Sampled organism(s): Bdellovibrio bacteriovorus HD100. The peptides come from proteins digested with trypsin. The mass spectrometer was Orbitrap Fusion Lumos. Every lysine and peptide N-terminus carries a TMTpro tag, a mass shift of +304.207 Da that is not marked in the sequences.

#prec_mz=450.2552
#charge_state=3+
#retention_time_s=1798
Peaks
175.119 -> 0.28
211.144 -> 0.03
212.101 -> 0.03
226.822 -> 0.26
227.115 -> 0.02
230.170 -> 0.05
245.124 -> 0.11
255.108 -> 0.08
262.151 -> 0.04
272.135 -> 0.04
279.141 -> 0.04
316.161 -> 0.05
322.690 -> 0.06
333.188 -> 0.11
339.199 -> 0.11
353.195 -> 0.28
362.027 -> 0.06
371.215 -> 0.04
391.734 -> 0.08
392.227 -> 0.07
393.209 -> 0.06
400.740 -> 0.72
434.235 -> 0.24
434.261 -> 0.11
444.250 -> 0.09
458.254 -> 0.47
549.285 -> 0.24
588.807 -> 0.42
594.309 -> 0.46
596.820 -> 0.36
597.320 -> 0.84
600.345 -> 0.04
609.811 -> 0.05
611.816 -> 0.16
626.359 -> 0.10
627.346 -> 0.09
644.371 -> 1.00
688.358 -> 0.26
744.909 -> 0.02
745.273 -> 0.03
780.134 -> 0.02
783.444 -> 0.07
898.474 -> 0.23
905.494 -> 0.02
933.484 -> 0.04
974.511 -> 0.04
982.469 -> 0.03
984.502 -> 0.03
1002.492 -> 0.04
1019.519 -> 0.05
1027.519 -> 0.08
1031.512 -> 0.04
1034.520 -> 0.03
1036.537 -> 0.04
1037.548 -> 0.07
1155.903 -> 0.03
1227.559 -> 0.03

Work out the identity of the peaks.
175.119: y1 +R
262.151: y2 +S
333.188: y3 +A
434.235: y4 +T
644.371: y6 +PL
322.690: y6²⁺
400.740: y7²⁺ +R
458.254: y8²⁺ +D
434.261: b1 +E
549.285: b2 +D
353.195: b3²⁺ +R
245.124: y2-NH3
316.161: y3-NH3
626.359: y6-H2O
627.346: y6-NH3
783.444: y7-NH3
391.734: y7-H2O²⁺
392.227: y7-NH3²⁺
898.474: y8-NH3
688.358: b3-NH3
393.209: b4-NH3²⁺
444.250: parent-H2O³⁺
211.144: int. PL
272.135: int. DR

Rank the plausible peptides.
EDRPLTASR
Estimated confidence: 99%

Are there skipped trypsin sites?
Missed sites: 0.

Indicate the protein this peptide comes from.
Zinc ribbon domain-containing protein (Bd3217, Q6MIE4), residues 212 to 220.

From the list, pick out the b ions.
b1, b2 and b3.